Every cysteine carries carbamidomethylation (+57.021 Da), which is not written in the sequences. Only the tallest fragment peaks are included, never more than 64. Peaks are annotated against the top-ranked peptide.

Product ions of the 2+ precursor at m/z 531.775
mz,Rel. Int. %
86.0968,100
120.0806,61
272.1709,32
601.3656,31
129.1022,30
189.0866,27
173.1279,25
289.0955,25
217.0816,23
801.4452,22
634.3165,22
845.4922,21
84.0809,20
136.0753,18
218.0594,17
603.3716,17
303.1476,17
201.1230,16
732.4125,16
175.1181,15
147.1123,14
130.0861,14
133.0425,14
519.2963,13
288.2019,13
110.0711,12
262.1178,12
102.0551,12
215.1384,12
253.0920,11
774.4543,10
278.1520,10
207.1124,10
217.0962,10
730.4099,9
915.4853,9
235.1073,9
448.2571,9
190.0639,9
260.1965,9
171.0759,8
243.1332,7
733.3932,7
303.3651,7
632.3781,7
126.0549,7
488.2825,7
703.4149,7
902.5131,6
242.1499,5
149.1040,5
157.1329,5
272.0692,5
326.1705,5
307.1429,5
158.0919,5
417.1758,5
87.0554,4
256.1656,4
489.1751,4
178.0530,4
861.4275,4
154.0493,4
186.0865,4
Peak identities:
84.0809: K-NH3 immonium
86.0968: L/I immonium
129.1022: y1-H2O
130.0861: y1-NH3
133.0425: a1
147.1123: y1
190.0639: a2
218.0594: b2
242.1499: internal-IAG
256.1656: internal-AAI
278.1520: y2
289.0955: b3
448.2571: y4
519.2963: y5
632.3781: y6
703.4149: y7
774.4543: y8
845.4922: y9
902.5131: y10
Likeliest peptide: CGAAAIAGLMK
Match probability: 99%
Modified residues: only the fixed ones; Backbone bonds with an ion: 9 of 10; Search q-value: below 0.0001; Neutral mass: 1061.535 Da

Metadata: The biological source of the sample is Schistosoma mansoni. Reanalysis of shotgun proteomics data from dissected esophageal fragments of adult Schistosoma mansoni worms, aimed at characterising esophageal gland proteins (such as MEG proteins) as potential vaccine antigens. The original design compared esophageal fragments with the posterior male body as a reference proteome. The sample: material: esophageal fragment of adult worm; time: adult, 45 days after mouse infection. Proteins were digested with trypsin. Acquisition was done on Q Exactive HF.